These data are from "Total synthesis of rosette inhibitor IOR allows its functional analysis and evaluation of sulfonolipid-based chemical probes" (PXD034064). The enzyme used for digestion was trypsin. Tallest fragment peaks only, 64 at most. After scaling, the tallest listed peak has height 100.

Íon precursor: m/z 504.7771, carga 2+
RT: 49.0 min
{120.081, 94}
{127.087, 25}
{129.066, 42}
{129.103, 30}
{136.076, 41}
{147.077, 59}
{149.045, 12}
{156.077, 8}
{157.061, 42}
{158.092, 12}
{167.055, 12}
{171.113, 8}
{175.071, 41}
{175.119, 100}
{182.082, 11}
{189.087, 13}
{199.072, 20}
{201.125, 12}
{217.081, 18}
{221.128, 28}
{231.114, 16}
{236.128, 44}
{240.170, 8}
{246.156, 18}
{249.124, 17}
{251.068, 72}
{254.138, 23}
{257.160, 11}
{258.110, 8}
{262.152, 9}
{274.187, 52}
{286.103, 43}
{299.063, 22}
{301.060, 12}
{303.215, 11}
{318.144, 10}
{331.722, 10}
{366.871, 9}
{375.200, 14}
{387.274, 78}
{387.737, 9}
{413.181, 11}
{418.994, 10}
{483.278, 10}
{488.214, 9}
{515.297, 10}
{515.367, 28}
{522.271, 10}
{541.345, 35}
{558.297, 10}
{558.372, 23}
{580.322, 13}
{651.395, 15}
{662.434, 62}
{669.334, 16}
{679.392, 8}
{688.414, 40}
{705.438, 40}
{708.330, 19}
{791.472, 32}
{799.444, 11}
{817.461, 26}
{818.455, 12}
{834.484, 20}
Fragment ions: 175.119 [y1 +R] | 274.187 [y2 +V] | 387.274 [y3 +L] | 558.372 [y4 +K(+43.01)] | 705.438 [y5 +F] | 834.484 [y6 +E] | 175.071 [b2 +SS] | 158.092 [y1-NH3] | 257.160 [y2-NH3] | 541.345 [y4-NH3] | 688.414 [y5-NH3] | 817.461 [y6-NH3] | 157.061 [b2-H2O] | 286.103 [b3-H2O] | 147.077 [a2] | 189.087 [internal SE-CO] | 199.072 [internal SE-H2O] | 217.081 [internal SE] | 120.081 [imm F]
ID: SSEFK(+43.01)LVR (0.90)
PTMs: carbamylation on K5; Elemental formula: C44H73N13O14; Calculated monoisotopic mass: 1007.5400 Da; Error: -0.3 ppm; Protein: RNA helicase (PTSG_10952, F2US99); Observed mass: 1007.540 Da